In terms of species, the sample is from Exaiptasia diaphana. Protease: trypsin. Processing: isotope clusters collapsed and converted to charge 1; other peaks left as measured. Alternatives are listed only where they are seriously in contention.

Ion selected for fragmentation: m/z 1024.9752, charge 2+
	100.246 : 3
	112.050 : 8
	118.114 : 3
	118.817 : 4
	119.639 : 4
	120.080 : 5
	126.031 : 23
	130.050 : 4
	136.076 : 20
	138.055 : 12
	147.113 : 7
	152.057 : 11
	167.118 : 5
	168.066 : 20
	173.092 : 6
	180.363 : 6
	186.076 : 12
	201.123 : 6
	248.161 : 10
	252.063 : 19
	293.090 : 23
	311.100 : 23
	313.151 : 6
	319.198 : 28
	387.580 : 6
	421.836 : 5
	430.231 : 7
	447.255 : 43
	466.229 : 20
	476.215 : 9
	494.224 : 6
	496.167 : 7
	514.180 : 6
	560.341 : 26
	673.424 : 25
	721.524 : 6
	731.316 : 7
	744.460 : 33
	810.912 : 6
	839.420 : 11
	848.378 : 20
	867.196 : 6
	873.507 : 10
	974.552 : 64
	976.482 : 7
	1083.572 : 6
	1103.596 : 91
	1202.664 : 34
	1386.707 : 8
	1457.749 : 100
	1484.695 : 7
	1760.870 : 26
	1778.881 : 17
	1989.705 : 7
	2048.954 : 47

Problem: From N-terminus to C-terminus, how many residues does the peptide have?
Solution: Peptide length = 19 residues.

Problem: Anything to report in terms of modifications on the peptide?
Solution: Yes. On the peptide: phosphorylation on S7.

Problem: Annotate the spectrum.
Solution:
147.113 y1
248.161 y2
319.198 y3
447.255 y4
560.341 y5
673.424 y6
744.460 y7
873.507 y8
974.552 y9
1103.596 y10
1202.664 y11
1484.695 y13
173.092 b2
494.224 b5
430.231 y4-NH3
1386.707 y13-H3PO4
1457.749 y14-H3PO4
810.912 y15-H3PO4^2+
839.420 y16-H3PO4^2+
1778.881 y17-H3PO4
313.151 b4-H2O
476.215 b5-H2O
848.378 b9-H3PO4
466.229 a5
2048.954 p
136.076 Y immonium

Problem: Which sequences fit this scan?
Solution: ATTGYAS[+79.9663]DVETEALLQATK, 0.99